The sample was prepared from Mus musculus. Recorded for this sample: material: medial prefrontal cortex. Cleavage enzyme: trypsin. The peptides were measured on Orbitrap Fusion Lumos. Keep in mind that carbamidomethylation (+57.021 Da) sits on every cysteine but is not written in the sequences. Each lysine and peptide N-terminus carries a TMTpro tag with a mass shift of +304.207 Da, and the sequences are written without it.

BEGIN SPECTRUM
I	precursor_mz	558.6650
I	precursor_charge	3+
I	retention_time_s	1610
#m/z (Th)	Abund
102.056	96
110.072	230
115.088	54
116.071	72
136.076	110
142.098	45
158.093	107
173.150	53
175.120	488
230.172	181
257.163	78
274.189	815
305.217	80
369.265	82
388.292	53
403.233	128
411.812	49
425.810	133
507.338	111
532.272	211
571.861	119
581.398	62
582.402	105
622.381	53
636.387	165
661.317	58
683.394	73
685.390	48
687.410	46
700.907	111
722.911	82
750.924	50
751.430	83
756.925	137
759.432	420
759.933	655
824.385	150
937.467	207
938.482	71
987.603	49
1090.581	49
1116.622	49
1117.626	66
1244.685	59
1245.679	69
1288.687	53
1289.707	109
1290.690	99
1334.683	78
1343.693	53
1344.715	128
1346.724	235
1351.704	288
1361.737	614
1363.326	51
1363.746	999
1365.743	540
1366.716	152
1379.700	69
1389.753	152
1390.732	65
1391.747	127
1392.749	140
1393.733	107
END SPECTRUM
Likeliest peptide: KIYEEEVR
Assignment confidence: 99%
Mods: only the fixed ones
Molecular formula: C63[13C]14H126N14[15N]4O22
Intensity explained: 32%
Cleavages seen: 7 of 7
Protein match: Glial fibrillary acidic protein (Gfap, P03995)
Residues: 199-206
Taxon: Mus musculus
Precursor neutral mass: 1672.973 Da
Ion assignments: y2 274.189; y1 175.120; y4 532.272; y7 937.467; b5²⁺ 636.387; y6 824.385; b2²⁺ 425.810; y3 403.233; b4²⁺ 571.861; b6²⁺ 700.907; b3²⁺ 507.338; imm. Y 136.076; y1-NH3 158.093; imm. E 102.056; b1²⁺ 369.265; whole tag 305.217; y2-NH3 257.163; y5 661.317